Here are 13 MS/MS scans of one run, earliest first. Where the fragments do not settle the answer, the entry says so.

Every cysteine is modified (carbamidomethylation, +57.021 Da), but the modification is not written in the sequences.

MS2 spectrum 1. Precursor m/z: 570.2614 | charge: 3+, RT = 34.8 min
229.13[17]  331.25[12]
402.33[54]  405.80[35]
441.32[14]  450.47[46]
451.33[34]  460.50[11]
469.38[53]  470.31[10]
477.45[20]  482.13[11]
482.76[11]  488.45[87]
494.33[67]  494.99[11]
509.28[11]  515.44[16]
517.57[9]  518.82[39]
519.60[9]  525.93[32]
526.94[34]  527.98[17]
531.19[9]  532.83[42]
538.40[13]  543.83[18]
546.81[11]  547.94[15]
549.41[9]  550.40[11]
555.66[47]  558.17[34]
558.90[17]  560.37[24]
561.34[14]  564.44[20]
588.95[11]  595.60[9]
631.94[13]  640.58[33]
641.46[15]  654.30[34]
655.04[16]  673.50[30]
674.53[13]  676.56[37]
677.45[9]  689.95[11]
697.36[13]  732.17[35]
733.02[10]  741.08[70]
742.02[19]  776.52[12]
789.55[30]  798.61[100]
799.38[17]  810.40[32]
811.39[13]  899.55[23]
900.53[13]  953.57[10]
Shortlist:
#1 IDEAEVDPETGIAVGR plus a calcium ion in place of two protons (+37.947 Da), site not determined (prob. 0.90)
What each peak is:
229.13 → b2
331.25 → y3
402.33 → y4
450.47 → y9^2
515.44 → y5
518.82 → b9^2
526.94 → y10^2
558.17 → b5
560.37 → b10-H2O^2
564.44 → precursor-H2O^3
588.95 → b11-H2O^2
654.30 → b12^2
673.50 → y7
674.53 → y7 M+1
676.56 → y13^2
689.95 → b13^2
741.08 → y14^2
798.61 → y15^2
810.40 → b7
811.39 → b7 M+1
899.55 → y9
900.53 → y9 M+1

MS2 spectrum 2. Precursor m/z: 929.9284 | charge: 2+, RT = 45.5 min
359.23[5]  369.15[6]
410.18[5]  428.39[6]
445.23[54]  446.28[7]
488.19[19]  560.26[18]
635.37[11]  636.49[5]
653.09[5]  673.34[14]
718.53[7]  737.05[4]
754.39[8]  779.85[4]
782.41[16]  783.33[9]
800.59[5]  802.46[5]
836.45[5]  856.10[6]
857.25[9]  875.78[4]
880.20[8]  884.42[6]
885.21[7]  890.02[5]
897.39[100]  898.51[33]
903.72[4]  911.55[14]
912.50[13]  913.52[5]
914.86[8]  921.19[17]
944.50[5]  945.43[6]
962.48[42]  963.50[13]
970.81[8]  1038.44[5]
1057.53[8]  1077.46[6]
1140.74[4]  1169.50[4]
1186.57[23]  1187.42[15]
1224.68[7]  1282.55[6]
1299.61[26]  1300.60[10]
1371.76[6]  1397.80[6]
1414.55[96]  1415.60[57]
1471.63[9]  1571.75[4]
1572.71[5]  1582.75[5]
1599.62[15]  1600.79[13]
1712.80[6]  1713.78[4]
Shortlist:
#1 RMAEFFDCELN(+0.98)GQLK (prob. 0.99)
Modifications: deamidation on N11; Precursor error: +1.8 ppm
What each peak is:
359.23 → b3
428.39 → y4-NH3
445.23 → y4
446.28 → y4 M+1
488.19 → b4
560.26 → y5
635.37 → b5
636.49 → b5 M+1
673.34 → y6
754.39 → a6
782.41 → b6
783.33 → b6 M+1
802.46 → y7
897.39 → b7
898.51 → b7 M+1
921.19 → precursor-H2O^2
944.50 → y8-H2O
945.43 → y8-NH3
962.48 → y8
963.50 → y8 M+1
1057.53 → b8
1077.46 → y9
1169.50 → b9-NH3
1186.57 → b9
1187.42 → b9 M+1
1224.68 → y10
1282.55 → b10-NH3
1299.61 → b10
1300.60 → b10 M+1
1371.76 → y11
1414.55 → b11
1415.60 → b11 M+1
1471.63 → b12
1571.75 → y13
1582.75 → b13-NH3
1599.62 → b13
1600.79 → b13 M+1
1712.80 → b14
1713.78 → b14 M+1

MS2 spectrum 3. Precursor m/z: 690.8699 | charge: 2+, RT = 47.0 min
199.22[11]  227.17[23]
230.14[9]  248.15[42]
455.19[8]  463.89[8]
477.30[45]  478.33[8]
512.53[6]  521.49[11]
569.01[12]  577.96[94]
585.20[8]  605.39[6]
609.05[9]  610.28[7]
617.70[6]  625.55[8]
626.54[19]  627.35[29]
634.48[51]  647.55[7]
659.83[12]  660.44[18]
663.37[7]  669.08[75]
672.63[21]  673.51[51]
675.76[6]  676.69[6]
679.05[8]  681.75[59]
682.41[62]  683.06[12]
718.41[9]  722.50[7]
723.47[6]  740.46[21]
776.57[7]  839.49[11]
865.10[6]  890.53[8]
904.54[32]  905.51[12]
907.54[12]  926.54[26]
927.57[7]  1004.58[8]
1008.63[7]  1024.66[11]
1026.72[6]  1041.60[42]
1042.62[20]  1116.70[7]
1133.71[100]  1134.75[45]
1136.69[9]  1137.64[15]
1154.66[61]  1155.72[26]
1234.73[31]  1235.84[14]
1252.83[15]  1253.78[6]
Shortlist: unidentified

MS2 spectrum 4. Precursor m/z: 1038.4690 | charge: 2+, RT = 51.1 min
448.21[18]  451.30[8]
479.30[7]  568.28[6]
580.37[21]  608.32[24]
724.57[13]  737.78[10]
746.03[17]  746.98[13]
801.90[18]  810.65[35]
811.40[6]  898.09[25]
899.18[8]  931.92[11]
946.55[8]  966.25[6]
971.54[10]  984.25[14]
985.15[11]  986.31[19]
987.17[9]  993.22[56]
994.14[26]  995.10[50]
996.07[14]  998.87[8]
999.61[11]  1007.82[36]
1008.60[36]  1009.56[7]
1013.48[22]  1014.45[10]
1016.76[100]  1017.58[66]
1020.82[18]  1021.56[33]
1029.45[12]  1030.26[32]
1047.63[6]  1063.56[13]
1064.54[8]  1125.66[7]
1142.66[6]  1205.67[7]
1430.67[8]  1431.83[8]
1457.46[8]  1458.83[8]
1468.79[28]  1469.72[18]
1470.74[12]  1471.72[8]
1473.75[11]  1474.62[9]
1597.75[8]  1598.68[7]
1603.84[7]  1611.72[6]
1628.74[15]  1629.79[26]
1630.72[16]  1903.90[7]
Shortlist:
#1 LTLEEPTQECYLELCR with a sodium ion in place of a proton (+21.982 Da) (unlocalised) (prob. 0.40)
#2 something else (prob. 0.60)
What each peak is:
448.21 → y3
451.30 → a4
479.30 → b4
580.37 → a5
608.32 → b5
1013.48 → y7
1014.45 → y7 M+1
1029.45 → precursor-H2O^2
1063.56 → b9
1064.54 → b9 M+1
1142.66 → y8
1205.67 → b10-H2O
1468.79 → y11
1469.72 → y11 M+1
1597.75 → y12
1598.68 → y12 M+1
1611.72 → b13-NH3
1628.74 → b13

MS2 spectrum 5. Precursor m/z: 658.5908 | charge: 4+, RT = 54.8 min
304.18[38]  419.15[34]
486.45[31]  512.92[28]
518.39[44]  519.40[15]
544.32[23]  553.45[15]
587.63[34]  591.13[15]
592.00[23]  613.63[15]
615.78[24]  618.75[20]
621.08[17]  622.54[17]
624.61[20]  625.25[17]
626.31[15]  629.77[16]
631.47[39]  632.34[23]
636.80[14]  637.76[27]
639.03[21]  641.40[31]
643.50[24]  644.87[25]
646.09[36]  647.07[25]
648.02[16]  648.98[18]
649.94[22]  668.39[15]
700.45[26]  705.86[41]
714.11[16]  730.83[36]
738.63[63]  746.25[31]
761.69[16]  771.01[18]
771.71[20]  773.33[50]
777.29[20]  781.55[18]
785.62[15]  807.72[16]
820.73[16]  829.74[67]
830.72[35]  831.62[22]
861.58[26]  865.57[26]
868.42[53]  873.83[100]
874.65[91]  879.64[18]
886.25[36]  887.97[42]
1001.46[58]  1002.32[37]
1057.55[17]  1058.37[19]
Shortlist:
#1 LKGPHISAGYYNN(+0.98)AGLLTELVDER (prob. 0.40)
#2 LKGPHISAGYYN(+0.98)NAGLLTELVDER (prob. 0.40)
#3 something else (prob. 0.20)
What each peak is for the leading candidate:
304.18 → y2
419.15 → y3
512.92 → b10^2
518.39 → y4
519.40 → y4 M+1
631.47 → y5
738.63 → b21^3
746.25 → y20^3
773.33 → b15^2
820.73 → b16-H2O^2
829.74 → b16^2
861.58 → y7 or b9
886.25 → y15^2 or b17^2
1001.46 → b19^2
1057.55 → b20^2

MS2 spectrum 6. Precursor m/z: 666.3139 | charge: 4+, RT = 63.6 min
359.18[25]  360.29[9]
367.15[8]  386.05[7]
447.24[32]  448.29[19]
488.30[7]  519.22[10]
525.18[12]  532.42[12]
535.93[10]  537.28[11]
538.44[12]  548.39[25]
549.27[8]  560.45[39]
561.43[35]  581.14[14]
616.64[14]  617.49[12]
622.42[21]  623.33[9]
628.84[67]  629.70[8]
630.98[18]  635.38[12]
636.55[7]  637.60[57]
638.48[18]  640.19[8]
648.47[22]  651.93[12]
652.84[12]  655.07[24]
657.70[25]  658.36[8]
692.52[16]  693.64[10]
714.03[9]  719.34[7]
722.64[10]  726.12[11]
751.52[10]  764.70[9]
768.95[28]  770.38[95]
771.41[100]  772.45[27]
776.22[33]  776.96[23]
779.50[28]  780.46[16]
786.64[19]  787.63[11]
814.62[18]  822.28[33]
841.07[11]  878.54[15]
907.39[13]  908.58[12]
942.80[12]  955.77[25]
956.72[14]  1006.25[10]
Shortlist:
#1 AAGHGLWNDLELQQALQSGFEPSR with a calcium ion in place of two protons (+37.947 Da) (unlocalised) (prob. 0.90)
What each peak is:
359.18 → y3
360.29 → y3 M+1
488.30 → y4
635.38 → y5
658.36 → b12^2
692.52 → y6
693.64 → y6 M+1
779.50 → y7
780.46 → y7 M+1
786.64 → b14^2
814.62 → y14^2
822.28 → b15^2
878.54 → b16^2
907.39 → y8

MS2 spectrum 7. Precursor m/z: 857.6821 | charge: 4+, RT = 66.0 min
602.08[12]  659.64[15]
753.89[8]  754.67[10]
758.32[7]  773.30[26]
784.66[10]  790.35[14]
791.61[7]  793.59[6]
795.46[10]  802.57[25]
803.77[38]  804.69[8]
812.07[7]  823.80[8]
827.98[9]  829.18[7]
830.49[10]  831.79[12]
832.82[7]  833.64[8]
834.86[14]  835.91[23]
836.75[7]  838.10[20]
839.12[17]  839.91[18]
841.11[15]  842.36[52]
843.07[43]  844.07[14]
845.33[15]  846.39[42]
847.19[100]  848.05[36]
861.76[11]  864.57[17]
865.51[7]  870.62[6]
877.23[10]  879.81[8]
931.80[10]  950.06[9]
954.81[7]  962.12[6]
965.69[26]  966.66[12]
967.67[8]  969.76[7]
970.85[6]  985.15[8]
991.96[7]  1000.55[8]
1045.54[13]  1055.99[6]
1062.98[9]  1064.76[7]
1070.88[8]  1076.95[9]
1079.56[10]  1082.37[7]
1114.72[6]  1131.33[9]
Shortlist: no confident match

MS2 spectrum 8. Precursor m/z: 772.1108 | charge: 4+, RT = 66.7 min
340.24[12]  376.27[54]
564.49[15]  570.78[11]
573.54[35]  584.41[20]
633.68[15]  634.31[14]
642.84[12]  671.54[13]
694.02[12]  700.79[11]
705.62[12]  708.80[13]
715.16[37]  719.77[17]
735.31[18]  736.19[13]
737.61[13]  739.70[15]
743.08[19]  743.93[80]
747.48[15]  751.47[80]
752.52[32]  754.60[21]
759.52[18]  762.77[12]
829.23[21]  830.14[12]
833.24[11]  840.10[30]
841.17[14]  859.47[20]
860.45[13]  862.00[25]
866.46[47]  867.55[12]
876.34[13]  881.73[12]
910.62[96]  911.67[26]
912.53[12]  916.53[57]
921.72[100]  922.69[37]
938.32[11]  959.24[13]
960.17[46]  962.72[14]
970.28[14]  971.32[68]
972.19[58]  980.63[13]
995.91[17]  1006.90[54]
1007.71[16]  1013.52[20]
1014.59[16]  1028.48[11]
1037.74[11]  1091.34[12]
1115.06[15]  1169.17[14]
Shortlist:
#1 NPQYSLGVSQAVYDAADASLFDPENVHR with a sodium ion in place of a proton (+21.982 Da); the site is not settled (prob. 0.90)
What each peak is:
340.24 → b3
376.27 → y6^2
671.54 → y18^3
751.47 → y6
752.52 → y6 M+1
840.10 → y15^2
859.47 → b8
860.45 → b8 M+1
862.00 → y24^3
866.46 → y7
867.55 → y7 M+1
916.53 → y25^3
921.72 → y16^2
971.32 → y17^2
980.63 → b19^2
1006.90 → y18^2
1013.52 → y8
1014.59 → y8 M+1

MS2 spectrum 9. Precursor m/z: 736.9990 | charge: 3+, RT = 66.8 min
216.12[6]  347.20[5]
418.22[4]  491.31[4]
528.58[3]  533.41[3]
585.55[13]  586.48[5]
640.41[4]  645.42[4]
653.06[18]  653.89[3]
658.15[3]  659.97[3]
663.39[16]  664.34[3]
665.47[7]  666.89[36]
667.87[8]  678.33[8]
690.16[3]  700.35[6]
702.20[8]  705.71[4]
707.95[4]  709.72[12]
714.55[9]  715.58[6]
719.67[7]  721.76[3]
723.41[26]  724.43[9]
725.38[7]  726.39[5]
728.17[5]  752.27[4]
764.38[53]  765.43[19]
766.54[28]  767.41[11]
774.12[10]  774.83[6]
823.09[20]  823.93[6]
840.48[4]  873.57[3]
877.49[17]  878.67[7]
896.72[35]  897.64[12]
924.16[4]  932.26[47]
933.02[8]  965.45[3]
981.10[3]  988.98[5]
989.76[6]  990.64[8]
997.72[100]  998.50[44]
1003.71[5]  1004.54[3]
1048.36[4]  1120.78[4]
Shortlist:
#1 SQMAFLPEENYITGDWTGK with a sodium ion in place of a proton (+21.982 Da); the site is not settled (prob. 0.90)
What each peak is:
216.12 → b2
347.20 → b3
418.22 → b4
491.31 → y4
585.55 → b10^2
645.42 → y6-H2O
663.39 → y6
664.34 → y6 M+1
666.89 → b11^2
678.33 → b6
714.55 → b12-H2O^2
723.41 → b12^2
764.38 → y7
765.43 → y7 M+1
766.54 → y13^2
774.12 → b13^2
823.09 → y14^2
877.49 → y8
878.67 → y8 M+1
896.72 → y15^2
932.26 → y16^2
997.72 → y17^2
1003.71 → b17^2

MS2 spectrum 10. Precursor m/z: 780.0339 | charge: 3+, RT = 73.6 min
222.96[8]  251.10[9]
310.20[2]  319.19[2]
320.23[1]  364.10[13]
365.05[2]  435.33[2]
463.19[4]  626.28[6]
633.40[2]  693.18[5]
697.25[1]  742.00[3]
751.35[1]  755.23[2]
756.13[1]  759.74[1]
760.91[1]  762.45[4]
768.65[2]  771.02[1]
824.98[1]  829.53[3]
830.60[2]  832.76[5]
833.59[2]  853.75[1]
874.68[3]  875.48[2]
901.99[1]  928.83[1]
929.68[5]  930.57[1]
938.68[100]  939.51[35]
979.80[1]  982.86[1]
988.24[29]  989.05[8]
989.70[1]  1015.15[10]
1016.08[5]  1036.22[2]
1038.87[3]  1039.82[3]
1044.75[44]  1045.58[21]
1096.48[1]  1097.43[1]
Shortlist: none found

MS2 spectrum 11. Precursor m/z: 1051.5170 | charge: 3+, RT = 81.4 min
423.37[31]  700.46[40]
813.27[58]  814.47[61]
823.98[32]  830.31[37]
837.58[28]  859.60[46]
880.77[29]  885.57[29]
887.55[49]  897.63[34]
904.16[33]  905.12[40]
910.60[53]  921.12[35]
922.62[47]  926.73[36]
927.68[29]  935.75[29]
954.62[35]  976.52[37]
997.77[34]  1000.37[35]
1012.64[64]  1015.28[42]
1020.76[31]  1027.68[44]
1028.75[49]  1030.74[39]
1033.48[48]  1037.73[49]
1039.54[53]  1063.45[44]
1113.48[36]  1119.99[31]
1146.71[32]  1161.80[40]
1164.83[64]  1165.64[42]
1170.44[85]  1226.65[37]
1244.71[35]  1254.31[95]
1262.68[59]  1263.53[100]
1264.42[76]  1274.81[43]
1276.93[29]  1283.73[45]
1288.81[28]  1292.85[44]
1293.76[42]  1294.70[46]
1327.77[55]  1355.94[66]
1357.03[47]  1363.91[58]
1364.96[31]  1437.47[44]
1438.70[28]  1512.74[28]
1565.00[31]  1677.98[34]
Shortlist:
#1 CIGQGKGETLMEAVNEAAQHTLLNYYLK at M+1 (prob. 0.50)
#2 CIGQGKGETLMEAVNEAAQHTLLN(+0.98)YYLK (prob. 0.10)
#3 CIGQGKGETLMEAVNEAAQ(+0.98)HTLLNYYLK (prob. 0.05)
#4 CIGQ(+0.98)GKGETLMEAVNEAAQHTLLNYYLK (prob. 0.05)
#5 something else (prob. 0.30)
What each peak is for the leading candidate:
423.37 → y3
700.46 → y5
859.60 → b16^2
926.73 → y7
1027.68 → y8
1063.45 → b20^2
1113.48 → b21^2
1161.80 → y20^2
1164.83 → y9
1165.64 → y9 M+1
1170.44 → b22^2
1283.73 → b24^2
1292.85 → y10
1293.76 → y10 M+1
1363.91 → y11
1364.96 → y11 M+1
1677.98 → y14

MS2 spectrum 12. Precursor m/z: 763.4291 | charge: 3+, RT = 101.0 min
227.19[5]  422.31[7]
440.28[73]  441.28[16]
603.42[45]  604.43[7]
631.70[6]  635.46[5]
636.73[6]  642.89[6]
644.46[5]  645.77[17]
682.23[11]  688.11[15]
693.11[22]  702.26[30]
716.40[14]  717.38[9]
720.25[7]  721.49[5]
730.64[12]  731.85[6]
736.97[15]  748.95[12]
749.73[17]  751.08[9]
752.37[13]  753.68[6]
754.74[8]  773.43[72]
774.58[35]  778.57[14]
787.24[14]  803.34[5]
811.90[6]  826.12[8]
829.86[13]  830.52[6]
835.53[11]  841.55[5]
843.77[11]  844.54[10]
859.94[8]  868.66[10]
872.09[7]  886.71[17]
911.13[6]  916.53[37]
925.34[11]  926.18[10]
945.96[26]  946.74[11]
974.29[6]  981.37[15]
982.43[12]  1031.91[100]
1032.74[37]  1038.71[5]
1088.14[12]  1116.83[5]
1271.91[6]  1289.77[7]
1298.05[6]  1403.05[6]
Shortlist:
#1 ILTANQLGDILDILGLYPPAR with a sodium ion in place of a proton (+21.982 Da) (unlocalised) (prob. 0.90)
What each peak is:
227.19 → b2
422.31 → y4-H2O
440.28 → y4
441.28 → y4 M+1
603.42 → y5
604.43 → y5 M+1
645.77 → b12^2
682.23 → y12^2
693.11 → b13-H2O^2
702.26 → b13^2
716.40 → y6
730.64 → y13-H2O^2
749.73 → b14-H2O^2
773.43 → y7
774.58 → y7 M+1
787.24 → b15^2
843.77 → b16^2
886.71 → y8
925.34 → b17^2
945.96 → y17^2
981.37 → y18^2
1031.91 → y19^2
1088.14 → y20^2
1289.77 → b12

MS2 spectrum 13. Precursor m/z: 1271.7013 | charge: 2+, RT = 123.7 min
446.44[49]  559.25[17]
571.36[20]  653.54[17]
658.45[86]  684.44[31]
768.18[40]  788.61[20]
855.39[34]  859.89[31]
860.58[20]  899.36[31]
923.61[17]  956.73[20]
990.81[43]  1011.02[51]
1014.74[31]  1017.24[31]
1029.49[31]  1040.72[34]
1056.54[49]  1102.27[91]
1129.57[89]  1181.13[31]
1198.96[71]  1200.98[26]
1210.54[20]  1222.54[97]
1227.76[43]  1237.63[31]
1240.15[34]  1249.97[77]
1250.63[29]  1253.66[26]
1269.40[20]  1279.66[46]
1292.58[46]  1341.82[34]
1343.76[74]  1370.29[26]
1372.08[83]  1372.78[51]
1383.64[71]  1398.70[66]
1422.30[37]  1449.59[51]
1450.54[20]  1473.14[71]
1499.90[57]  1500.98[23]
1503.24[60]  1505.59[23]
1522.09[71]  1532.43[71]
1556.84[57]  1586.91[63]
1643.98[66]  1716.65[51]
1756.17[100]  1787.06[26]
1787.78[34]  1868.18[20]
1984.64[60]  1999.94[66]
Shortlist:
#1 LILSTNIAESGVTIDDVAAVIDVGR at M+1 (prob. 0.80)
#2 LILSTN(+0.98)IAESGVTIDDVAAVIDVGR (prob. 0.05)
What each peak is for the leading candidate:
446.44 → y4
559.25 → y5
658.45 → y6
1014.74 → y10
1129.57 → y11
1343.76 → y13
1499.90 → y15
1500.98 → y15 M+1
1586.91 → y16
1787.06 → y18

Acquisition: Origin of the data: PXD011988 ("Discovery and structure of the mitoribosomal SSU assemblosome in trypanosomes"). Species of origin: Trypanosoma brucei brucei TREU927. Sample conditions: strain: TREU927; material: affinity-purified mitoribosomal small subunit assembly intermediate. Digestion was done with trypsin. Instrument used: LTQ Orbitrap Elite. Low-resolution MS/MS; allow 0.5 m/z on fragment masses.